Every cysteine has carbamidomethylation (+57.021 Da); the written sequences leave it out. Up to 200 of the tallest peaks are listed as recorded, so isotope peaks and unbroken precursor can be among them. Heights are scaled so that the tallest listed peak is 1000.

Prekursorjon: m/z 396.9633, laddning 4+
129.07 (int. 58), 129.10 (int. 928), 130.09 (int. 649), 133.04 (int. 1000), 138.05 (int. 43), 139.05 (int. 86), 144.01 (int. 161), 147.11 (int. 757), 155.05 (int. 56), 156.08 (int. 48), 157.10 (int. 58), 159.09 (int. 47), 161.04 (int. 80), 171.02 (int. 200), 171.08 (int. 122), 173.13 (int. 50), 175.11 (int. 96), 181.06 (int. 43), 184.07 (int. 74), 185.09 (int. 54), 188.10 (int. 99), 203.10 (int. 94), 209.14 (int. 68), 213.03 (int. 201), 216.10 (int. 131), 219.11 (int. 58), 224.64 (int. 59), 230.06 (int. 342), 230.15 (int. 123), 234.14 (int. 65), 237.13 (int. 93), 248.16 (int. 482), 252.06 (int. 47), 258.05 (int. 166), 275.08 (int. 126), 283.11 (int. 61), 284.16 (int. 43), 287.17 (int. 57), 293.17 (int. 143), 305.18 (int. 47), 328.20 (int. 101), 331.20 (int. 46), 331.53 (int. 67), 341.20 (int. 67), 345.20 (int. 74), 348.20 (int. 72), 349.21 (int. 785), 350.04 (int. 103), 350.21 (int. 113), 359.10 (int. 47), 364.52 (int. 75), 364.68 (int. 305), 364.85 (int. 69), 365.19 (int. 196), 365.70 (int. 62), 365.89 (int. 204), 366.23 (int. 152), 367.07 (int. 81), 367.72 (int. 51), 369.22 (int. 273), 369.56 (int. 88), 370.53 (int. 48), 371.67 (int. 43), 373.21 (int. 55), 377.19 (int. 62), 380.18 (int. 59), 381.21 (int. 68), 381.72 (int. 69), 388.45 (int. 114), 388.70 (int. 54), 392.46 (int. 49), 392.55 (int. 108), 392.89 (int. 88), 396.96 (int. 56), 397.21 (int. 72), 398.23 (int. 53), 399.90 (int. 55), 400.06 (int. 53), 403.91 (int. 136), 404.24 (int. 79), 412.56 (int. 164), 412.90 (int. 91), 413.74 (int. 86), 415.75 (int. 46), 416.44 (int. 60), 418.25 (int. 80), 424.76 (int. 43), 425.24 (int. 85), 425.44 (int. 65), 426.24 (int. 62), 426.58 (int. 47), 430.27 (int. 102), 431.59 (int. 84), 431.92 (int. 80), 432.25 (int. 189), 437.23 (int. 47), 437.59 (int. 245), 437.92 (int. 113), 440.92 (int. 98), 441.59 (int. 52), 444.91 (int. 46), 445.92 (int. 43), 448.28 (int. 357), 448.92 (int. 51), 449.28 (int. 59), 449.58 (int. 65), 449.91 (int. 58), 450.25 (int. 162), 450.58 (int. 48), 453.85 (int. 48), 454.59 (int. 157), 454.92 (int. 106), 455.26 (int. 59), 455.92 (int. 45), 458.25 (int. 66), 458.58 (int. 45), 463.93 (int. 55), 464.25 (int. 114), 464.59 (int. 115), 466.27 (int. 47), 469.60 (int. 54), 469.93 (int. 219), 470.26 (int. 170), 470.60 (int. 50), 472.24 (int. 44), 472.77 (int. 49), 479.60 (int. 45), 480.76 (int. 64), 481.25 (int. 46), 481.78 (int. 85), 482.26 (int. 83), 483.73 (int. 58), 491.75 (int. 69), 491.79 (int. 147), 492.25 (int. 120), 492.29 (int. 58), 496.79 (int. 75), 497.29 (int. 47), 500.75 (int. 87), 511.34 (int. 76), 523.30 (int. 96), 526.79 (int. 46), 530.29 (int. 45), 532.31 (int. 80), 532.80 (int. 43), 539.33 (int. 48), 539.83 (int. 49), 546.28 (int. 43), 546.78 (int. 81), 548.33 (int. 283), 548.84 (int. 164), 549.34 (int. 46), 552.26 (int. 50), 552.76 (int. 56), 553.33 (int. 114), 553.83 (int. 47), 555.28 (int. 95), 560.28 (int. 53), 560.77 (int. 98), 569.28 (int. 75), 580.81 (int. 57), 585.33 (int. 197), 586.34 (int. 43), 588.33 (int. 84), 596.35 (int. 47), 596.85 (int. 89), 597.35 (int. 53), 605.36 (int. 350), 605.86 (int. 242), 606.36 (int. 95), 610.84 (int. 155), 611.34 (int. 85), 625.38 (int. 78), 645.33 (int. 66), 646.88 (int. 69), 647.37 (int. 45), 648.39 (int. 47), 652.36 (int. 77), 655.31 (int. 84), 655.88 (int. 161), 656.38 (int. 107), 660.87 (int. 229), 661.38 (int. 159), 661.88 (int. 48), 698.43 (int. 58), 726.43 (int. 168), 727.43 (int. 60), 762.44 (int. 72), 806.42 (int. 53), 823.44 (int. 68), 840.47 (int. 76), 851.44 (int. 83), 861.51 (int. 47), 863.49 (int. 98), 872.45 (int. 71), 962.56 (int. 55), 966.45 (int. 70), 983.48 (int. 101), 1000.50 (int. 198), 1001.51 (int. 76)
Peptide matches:
1. CNTNIRLQHVTTK (very strong, 99%)
PTMs: only the fixed ones
Molecular formula: C65H113N23O21S
Theoretical neutral mass: 1583.8202 Da
Matched intensity: 50%
Bonds covered: 11 of 12
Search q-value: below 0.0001
Protein match: Stromal cell-derived factor 2 (LOC113492843, A0A7E5VDG0)
Residues: 99-111
Species: Trichoplusia ni
Measured neutral mass: 1583.824 Da
Residues whose order the peaks leave open: C1-N2
What each peak is: 129.10 is y_1-H2O | 130.09 is y_1-NH3 | 133.04 is a_1 | 147.11 is y_1 | 175.11 is y_3^2 | 185.09 is internal TT-H2O | 188.10 is internal NT-CO | 203.10 is internal TT | 209.14 is internal HV-CO | 216.10 is internal NT | 224.64 is y_4^2 | 230.15 is y_2-H2O | 237.13 is internal HV | 248.16 is y_2 | 258.05 is b_2-NH3 | 275.08 is b_2 | 293.17 is y_5^2 | 328.20 is y_8^3 | 331.20 is y_3-H2O | 348.20 is y_6-H2O^2 | 349.21 is y_3 | 350.21 is y_3 isotope | 359.10 is b_3-NH3 | 365.89 is y_9^3 | 366.23 is y_9^3 isotope | 371.67 is b_6-NH3^2 | 380.18 is b_6^2 | 392.46 is precursor-H2O^4 | 396.96 is precursor^4 | 397.21 is precursor^4 isotope | 403.91 is y_10^3 | 404.24 is y_10^3 isotope | 413.74 is y_7^2 | 430.27 is y_4-H2O | 437.59 is y_11^3 | 437.92 is y_11^3 isotope | 448.28 is y_4 | 449.28 is y_4 isotope | 491.75 is b_8-H2O^2 | 491.79 is y_8^2 | 492.29 is y_8^2 isotope | 500.75 is b_8^2 | 511.34 is internal IRLQ | 539.33 is y_9-H2O^2 | 539.83 is y_9-NH3^2 | 548.33 is y_9^2 | 548.84 is y_9^2 isotope | 549.34 is y_9^2 2nd isotope | 560.28 is b_9-H2O^2 | 560.77 is b_9-NH3^2 | 569.28 is b_9^2 | 585.33 is y_5 | 586.34 is y_5 isotope | 596.35 is y_10-H2O^2 | 596.85 is y_10-NH3^2 | 597.35 is y_10-NH3^2 isotope | 605.36 is y_10^2 | 605.86 is y_10^2 isotope | 606.36 is y_10^2 2nd isotope | 646.88 is y_11-H2O^2 | 647.37 is y_11-H2O^2 isotope | 655.88 is y_11^2 | 656.38 is y_11^2 isotope | 872.45 is b_7 | 983.48 is b_8-NH3 | 1000.50 is b_8 | 1001.51 is b_8 isotope

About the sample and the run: The sample material stems from Trichoplusia ni. Sample details: strain: High Five cells; material: purified recombinant human UBR4/KCMF1/CALM1 complex with copurified insect proteins; extract: HisTrap affinity and size-exclusion purification. The proteins were cleaved with trypsin. Measured on Orbitrap Exploris 480 (HCD).